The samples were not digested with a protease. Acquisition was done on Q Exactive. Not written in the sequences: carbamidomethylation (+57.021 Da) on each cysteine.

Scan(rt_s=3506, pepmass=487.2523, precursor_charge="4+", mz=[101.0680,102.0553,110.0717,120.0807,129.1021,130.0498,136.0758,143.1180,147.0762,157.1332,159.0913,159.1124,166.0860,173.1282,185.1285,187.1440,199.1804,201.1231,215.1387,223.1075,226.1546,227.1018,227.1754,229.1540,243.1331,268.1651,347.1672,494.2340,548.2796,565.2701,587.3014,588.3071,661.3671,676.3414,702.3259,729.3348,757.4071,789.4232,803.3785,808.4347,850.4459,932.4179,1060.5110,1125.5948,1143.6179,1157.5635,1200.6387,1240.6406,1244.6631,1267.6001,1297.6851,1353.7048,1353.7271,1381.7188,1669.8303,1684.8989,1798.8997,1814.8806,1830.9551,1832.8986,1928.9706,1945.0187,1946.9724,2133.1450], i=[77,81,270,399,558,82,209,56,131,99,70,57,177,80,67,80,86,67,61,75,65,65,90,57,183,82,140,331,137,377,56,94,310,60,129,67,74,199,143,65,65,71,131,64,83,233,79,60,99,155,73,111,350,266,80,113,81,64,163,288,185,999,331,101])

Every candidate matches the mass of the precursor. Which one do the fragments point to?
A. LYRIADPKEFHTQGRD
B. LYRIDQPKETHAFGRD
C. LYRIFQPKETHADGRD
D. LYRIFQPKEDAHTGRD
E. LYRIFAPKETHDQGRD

B fits best. The b and y ions that match come to 3 for A, 15 for B, 3 for C, 3 for D and 3 for E.

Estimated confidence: very high, 98%
What each peak is:
E immonium	102.0553
H immonium	110.0717
F immonium	120.0807
Y immonium	136.0758
int PK	226.1546
y3	347.1672
y4	494.2340
int YRID	548.2796
y5	565.2701
b5	661.3671
y6	702.3259
b6	789.4232
y7	803.3785
y8	932.4179
y9	1060.5110
b9-H2O	1125.5948
b9	1143.6179
y10	1157.5635
b10	1244.6631
y11-H2O	1267.6001
a11	1353.7271
b11	1381.7188
y14	1669.8303
y15-H2O	1814.8806
y15	1832.8986